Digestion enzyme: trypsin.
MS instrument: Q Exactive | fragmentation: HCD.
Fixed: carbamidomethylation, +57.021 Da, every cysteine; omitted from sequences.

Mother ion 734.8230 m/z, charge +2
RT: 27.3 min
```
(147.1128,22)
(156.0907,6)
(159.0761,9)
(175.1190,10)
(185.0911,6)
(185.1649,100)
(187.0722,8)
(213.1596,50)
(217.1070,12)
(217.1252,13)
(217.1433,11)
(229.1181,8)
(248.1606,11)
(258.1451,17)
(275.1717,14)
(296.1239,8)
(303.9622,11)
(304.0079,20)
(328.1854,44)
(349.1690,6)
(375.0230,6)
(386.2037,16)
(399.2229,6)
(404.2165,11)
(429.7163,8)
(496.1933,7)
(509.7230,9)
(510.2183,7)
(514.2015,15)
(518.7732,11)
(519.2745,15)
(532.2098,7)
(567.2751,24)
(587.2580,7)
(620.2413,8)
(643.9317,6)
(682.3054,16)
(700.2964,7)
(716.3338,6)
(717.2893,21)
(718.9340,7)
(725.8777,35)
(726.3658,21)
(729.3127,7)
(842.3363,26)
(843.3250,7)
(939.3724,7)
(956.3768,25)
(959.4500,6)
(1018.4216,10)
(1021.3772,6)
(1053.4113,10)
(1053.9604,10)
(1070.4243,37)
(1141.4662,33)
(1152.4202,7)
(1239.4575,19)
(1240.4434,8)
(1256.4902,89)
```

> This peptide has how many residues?
12 residues in total.

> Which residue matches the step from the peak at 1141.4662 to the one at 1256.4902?
Measured gap 115.0240 versus residue mass 115.0269: a match to aspartate (D).

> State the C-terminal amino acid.
Lysine, written K.

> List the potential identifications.
- VLDANNCDYEQK - very high

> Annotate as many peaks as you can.
147.1128 y1+ | 275.1717 y2+ | 404.2165 y3+ | 567.2751 y4+ | 682.3054 y5+ | 842.3363 y6+ | 956.3768 y7+ | 1070.4243 y8+ | 1141.4662 y9+ | 1256.4902 y10+ | 213.1596 b2+ | 328.1854 b3+ | 399.2229 b4+ | 258.1451 y2-NH3+ | 386.2037 y3-H2O+ | 1053.4113 y8-NH3+ | 1239.4575 y10-NH3+ | 620.2413 y10-NH3++ | 185.1649 a2+ | 159.0761 int(DA-CO) | 187.0722 int(DA) | 229.1181 int(LD)

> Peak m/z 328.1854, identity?
The peak at m/z 328.1854 belongs to b3+, i.e. the first 3 residues (VLD), charge 1+.

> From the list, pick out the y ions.
y1, y2, y3, y4, y5, y6, y7, y8, y9 and y10.